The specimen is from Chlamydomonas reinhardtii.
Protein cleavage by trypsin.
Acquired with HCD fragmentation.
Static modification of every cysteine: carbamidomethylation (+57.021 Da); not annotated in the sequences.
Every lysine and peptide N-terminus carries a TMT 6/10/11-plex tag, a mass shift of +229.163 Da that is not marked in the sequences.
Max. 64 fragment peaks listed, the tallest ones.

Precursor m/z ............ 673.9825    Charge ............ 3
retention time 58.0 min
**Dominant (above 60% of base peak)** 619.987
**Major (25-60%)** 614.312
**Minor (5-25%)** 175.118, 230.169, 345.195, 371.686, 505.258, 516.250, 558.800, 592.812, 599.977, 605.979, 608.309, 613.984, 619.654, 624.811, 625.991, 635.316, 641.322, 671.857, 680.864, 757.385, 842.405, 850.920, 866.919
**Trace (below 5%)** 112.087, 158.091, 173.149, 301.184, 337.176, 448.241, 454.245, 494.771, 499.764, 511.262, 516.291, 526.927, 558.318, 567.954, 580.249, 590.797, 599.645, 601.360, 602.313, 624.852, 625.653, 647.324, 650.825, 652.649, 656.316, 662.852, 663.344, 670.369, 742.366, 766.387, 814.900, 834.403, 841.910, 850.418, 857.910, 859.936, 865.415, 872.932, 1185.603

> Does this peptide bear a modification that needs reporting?
Yes. On the peptide: phosphorylation on S5 and oxidation on M14.

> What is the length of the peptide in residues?
It has 15 residues.

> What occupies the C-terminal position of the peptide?
Arginine [R].

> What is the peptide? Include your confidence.
DGRDS[Phospho]GAKDSGGGM[Oxidation]R
Estimated confidence: near certain, 99%

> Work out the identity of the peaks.
112.087 [imm(R-NH3)], 158.091 [y1-NH3], 175.118 [y1], 230.169 [tag ion], 337.176 [b4²⁺], 345.195 [b1], 371.686 [b5-H3PO4²⁺], 516.250 [y6-CH4SO], 558.318 [b3], 558.800 [y10-CH4SO²⁺], 580.249 [y6], 590.797 [y10²⁺], 641.322 [prec-H3PO4³⁺], 652.649 [prec-CH4SO³⁺], 656.316 [b4-NH3], 671.857 [b9-H3PO4²⁺], 742.366 [b5-H3PO4]

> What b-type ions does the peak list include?
b1, b3 and b4.

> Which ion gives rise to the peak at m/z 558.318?
mz=558.318; ion=b3; description=the first 3 residues (DGR), charge 1+

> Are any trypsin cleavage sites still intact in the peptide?
2; cleavage was missed after R3 and K8.